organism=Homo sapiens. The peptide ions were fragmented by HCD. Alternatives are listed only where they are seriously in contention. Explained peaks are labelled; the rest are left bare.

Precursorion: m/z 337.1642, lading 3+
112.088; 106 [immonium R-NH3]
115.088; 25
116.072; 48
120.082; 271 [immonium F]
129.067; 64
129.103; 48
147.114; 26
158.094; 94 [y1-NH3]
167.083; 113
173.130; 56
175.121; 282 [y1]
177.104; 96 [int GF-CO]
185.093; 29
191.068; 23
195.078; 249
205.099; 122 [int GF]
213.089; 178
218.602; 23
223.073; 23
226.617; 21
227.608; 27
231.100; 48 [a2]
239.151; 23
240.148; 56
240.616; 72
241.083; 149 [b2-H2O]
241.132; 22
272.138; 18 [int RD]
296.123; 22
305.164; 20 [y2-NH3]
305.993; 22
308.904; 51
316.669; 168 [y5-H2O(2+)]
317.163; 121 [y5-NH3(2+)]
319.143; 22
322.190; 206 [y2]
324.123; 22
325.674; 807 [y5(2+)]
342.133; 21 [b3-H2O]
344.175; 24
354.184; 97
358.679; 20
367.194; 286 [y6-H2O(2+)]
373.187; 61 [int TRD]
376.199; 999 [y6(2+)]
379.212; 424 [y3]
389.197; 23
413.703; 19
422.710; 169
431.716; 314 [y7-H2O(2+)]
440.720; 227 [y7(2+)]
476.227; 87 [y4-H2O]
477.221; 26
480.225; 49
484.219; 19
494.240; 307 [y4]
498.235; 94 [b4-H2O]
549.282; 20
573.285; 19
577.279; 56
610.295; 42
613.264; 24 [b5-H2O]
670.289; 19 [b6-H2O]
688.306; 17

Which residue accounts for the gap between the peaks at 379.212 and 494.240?
Observed difference: 115.028. Matching residue: aspartate (D). Residue mass: 115.027.

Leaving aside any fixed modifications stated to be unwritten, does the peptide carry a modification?
No.

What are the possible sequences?
EETRDGFR
Confidence: confident

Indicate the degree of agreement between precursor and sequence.
Theoretical m/z = 337.1614, thus error = +8.2 ppm.

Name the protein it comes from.
Propionyl-CoA carboxylase alpha chain, mitochondrial (PCCA, P05165), residues 236 to 243.